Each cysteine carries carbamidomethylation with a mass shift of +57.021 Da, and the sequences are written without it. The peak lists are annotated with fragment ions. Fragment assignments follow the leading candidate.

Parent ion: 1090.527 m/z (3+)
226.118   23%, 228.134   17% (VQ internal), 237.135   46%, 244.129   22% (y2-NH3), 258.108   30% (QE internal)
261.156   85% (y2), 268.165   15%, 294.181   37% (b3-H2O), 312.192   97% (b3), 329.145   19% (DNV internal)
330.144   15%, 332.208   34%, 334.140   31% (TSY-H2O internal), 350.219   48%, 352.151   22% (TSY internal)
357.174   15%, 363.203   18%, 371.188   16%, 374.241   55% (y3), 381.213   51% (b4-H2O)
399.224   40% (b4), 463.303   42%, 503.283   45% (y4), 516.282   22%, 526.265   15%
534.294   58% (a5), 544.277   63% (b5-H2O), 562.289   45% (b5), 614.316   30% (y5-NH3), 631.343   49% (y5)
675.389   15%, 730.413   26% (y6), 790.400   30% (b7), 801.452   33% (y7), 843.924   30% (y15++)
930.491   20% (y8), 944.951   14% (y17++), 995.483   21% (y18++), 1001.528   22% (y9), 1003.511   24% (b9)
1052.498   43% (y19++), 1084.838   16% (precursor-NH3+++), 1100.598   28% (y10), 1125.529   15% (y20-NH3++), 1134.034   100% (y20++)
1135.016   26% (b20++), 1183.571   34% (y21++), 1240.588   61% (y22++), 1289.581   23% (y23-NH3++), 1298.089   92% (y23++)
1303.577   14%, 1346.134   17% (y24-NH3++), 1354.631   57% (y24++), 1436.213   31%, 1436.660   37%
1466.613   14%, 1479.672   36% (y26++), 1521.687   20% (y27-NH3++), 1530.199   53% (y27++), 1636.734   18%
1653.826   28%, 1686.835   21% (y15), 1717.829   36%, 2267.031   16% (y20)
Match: PLTSYIDNVYNTSDNNRSDVAEAVQELNK
Certainty: 99%
Formula: C138H217N39O53; Matched intensity: 77%; Backbone bonds with an ion: 21 of 28; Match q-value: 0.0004; Taxon: Caenorhabditis elegans; Stretches of unproven order: P1-L2, S13-D14, N15-D19, N28-K29

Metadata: Organisms in this study: Caenorhabditis elegans and Homo sapiens. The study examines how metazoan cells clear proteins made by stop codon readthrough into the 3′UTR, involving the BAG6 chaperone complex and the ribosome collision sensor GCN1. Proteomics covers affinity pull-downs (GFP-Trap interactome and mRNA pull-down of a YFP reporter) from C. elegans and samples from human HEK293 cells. enzyme=trypsin. Fragmentation was carried out by HCD, with Q Exactive HF as the instrument.